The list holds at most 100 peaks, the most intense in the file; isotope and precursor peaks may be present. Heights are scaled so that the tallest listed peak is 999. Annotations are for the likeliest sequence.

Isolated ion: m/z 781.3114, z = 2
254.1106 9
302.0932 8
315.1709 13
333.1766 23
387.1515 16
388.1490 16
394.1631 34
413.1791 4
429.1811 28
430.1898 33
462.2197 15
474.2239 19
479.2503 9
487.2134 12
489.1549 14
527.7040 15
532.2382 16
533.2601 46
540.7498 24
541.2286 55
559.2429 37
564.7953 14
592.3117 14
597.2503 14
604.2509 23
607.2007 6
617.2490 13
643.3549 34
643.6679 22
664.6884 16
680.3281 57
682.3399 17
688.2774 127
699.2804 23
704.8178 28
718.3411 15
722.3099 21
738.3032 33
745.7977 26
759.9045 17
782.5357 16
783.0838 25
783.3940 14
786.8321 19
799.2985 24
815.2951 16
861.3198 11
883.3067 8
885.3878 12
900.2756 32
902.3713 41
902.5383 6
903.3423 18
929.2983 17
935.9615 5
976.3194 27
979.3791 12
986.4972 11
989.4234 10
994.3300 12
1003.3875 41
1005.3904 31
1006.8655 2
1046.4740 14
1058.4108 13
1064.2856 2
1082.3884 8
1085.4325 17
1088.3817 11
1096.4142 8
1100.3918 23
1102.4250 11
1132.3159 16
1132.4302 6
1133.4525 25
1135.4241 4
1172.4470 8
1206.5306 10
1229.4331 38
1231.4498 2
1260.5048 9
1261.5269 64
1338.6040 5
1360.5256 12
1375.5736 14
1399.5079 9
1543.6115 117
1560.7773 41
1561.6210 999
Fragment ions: 302.0932 is b3, 315.1709 is y3-H2O, 333.1766 is y3, 387.1515 is internal AEEG, 430.1898 is b4, 462.2197 is y4, 533.2601 is y5, 541.2286 is b5-H2O, 559.2429 is b5, 680.3281 is y6, 688.2774 is y11 2+, 745.7977 is y12 2+, 1003.3875 is y8, 1082.3884 is b9-H2O, 1100.3918 is b9, 1132.4302 is y9, 1229.4331 is b10, 1260.5048 is y10, 1375.5736 is y11, 1561.6210 is prec
ID: ADDKETC[+119.0041]FAEEGK
Est. probability: 90%
PTMs: cysteinylation on C7 | Calculated mass: 1560.6072 Da | Error: +0.7 ppm | Explained intensity: 56% | Cleavages seen: 9 of 12 | Neutral mass: 1560.608 Da | Order not shown by the fragments: T6-C7, E11-K13

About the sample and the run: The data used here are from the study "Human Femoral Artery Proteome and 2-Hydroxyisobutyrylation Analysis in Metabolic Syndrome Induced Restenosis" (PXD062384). Sample organism: Homo sapiens. Enzymatic digestion was performed using trypsin. Instrument: timsTOF Pro. Charge deconvolution was applied to those fragments whose charge was readable.